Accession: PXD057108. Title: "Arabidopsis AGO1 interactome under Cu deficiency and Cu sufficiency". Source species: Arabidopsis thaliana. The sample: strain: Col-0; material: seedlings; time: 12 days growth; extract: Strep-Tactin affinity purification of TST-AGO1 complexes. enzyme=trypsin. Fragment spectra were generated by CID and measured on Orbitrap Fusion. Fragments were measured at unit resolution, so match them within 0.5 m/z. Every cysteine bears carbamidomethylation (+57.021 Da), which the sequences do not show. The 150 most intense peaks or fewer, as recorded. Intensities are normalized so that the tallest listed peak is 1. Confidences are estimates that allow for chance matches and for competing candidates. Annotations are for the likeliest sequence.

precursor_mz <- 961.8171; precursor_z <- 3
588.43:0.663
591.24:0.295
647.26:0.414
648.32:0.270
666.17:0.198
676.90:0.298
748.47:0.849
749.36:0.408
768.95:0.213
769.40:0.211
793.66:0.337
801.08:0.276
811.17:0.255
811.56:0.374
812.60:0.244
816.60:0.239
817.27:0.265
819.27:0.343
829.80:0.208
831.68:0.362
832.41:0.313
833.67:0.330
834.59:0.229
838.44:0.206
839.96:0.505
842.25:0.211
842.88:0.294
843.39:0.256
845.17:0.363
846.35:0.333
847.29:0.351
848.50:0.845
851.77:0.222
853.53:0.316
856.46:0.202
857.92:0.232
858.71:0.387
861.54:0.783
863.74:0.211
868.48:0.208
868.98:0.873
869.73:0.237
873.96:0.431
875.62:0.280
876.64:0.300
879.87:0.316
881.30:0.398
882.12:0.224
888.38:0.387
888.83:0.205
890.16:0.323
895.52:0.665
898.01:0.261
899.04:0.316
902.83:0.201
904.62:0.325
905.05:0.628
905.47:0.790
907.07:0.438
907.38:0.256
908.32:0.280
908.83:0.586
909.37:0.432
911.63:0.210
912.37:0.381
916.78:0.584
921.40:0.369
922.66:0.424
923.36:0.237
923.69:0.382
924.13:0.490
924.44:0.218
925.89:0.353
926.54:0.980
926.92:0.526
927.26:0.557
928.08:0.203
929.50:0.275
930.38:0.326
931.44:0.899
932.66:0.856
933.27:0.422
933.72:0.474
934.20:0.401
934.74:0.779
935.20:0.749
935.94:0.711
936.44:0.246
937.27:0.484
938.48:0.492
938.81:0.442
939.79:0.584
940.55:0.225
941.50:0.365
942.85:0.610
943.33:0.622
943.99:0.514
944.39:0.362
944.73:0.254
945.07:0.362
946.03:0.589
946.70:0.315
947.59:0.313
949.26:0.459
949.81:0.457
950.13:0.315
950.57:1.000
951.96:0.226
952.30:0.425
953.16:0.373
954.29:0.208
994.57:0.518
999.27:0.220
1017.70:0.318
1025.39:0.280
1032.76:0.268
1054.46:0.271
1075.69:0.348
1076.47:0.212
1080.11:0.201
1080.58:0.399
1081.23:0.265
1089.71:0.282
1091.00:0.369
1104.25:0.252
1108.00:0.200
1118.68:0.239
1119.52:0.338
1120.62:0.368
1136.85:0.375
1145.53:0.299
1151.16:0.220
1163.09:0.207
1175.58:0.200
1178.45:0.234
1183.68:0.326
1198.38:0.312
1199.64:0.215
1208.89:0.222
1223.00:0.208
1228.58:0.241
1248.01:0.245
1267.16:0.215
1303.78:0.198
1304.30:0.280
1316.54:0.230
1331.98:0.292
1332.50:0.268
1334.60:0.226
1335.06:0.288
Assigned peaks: 647.26 [y6], 748.47 [y7], 861.54 [y8], 1175.58 [y12], 842.88 [y17++], 943.33 [y19++], 1080.58 [y21++], 999.27 [b8], 1199.64 [b10], 819.27 [b14++], 927.26 [b17++], 749.36 [y7 13C]
Peptide candidates:
* DYN[Deamidated]SDQKFSISTYSASGVALTSTALKK, outside chance, 30%
* DYNSDQ[Deamidated]KFSISTYSASGVALTSTALKK, outside chance, 25%
* DYNSDQKFSISTYSASGVALTSTALKK picked at isotope +1, outside chance, 20%
* anything else, outside chance, 25%
Measured neutral mass: 2882.429 Da